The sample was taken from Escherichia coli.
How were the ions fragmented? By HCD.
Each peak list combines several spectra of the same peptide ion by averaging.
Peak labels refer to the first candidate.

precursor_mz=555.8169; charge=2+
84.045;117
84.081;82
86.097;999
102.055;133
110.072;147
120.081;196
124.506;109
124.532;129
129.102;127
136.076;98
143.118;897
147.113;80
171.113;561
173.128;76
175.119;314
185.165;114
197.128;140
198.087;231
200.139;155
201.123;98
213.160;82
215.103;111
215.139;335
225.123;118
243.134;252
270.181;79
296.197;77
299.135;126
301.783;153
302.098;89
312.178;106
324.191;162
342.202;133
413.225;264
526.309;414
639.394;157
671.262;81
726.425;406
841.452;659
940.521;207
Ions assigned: 175.119 y1; 312.178 y2; 413.225 y3; 526.309 y4; 639.394 y5; 726.425 y6; 841.452 y7; 940.521 y8; 171.113 b2; 270.181 b3; 143.118 a2; 173.128 internal SI-CO; 185.165 internal LV-CO; 197.128 internal LT-H2O; 201.123 internal SI; 213.160 internal LV; 215.103 internal VD; 215.139 internal LT; 86.097 Imm-L/I; 110.072 Imm-H
Proposed peptides:
1) GLVDSILTHR (99%)
Explained intensity: 70% | Bonds covered: 8 of 9 | From protein: ATP-dependent Clp protease proteolytic subunit (clpP, P0A6G7)